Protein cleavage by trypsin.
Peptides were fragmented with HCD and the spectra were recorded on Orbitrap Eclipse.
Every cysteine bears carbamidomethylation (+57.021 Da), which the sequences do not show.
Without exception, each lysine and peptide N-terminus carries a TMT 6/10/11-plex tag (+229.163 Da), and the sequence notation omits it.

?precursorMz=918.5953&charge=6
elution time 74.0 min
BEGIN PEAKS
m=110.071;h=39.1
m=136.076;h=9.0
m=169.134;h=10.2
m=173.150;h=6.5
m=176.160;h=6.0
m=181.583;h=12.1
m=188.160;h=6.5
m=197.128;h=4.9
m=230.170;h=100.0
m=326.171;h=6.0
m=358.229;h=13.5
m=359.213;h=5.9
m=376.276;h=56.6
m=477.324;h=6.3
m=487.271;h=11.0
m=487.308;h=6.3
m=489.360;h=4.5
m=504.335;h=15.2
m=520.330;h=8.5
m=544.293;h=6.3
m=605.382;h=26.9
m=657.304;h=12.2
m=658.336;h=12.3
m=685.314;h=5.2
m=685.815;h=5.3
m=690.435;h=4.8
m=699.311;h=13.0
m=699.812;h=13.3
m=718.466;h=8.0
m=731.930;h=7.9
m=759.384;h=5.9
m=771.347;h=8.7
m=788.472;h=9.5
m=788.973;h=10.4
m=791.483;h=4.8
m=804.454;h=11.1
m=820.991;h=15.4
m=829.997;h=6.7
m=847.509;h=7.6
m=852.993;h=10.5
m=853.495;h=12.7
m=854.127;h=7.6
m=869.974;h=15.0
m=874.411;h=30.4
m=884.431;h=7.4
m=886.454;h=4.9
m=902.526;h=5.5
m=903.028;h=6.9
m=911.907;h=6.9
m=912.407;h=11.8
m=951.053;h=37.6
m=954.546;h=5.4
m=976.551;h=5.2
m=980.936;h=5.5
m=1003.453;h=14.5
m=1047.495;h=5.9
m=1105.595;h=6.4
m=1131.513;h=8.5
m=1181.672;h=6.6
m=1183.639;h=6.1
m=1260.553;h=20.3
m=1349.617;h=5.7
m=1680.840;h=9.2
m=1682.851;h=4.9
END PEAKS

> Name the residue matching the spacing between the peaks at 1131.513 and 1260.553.
The residue mass of glutamate (E) is 129.043, which matches the gap of 129.040.

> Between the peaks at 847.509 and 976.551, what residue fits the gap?
The gap is 129.042, which matches glutamate (E), residue mass 129.043.

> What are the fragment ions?
mz,ion
110.07,imm H
169.13,int(PV-CO)
197.13,int(PV)
230.17,intact tag
326.17,int(EPV)
358.23,b1
376.28,y1
487.27,b2
487.31,y2-NH3
504.34,y2
544.29,b3
605.38,y3
658.34,b4
699.31,b10 2+
699.81,b10 2+ isotope
718.47,y4
731.93,y8 2+
759.38,b5
788.47,y9 2+
788.97,y9 2+ isotope
847.51,y5
852.99,y10 2+
853.50,y10 2+ isotope
874.41,b6
902.53,y11 2+
903.03,y11 2+ isotope
911.91,b14-H3PO4 2+
912.41,b14-H3PO4 2+ isotope
951.05,y12 2+
976.55,y6
1003.45,b7
1105.60,y7
1131.51,b8
1260.55,b9

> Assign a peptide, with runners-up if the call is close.
1) QEGNTDEQEHIQS(+79.97)DHHDDKS(+79.97)NGNNEEPVELKEEEITQK	99%